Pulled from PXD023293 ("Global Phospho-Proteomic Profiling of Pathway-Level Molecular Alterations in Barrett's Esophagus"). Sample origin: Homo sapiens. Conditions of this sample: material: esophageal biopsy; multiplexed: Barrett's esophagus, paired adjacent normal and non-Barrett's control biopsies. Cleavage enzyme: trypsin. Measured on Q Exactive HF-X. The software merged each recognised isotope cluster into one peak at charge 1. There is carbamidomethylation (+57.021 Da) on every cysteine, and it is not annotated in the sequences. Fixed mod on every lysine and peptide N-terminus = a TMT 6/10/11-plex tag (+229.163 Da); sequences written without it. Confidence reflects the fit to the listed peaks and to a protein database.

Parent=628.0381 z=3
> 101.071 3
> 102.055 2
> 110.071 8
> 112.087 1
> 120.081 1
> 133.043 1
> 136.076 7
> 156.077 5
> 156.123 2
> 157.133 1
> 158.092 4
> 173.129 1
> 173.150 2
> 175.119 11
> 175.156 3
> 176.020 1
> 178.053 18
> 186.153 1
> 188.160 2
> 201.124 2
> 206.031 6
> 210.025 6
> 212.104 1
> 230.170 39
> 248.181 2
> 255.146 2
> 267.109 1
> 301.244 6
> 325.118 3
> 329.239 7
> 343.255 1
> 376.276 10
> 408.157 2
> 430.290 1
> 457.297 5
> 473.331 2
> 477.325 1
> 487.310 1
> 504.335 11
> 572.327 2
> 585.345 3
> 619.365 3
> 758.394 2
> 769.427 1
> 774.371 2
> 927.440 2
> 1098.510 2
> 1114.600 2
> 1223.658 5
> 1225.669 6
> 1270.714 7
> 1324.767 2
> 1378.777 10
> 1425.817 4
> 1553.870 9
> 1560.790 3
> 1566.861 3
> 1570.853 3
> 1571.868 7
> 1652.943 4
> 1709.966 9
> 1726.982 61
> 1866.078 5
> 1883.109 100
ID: VQTSNFKDQK (very strong)
Chemical formula: C75[13C]12H143N18[15N]3O24
Calculated monoisotopic mass: 1881.0928 Da
Precursor error: -0.2 ppm
From protein: Utrophin (UTRN, P46939)
Protein positions: 555-564
Protein's organism: Homo sapiens
Residues the ladder does not order: S4-K7
Peak assignments: {"y1": 376.28, "y2": 504.34, "y3": 619.37, "y7": 1324.77, "y8": 1425.82, "y9": 1553.87, "b1": 329.24, "b2": 457.30, "b8": 1378.78, "y2-NH3": 487.31, "a1": 301.24, "Q immonium": 101.07, "F immonium": 120.08, "tag ion": 230.17}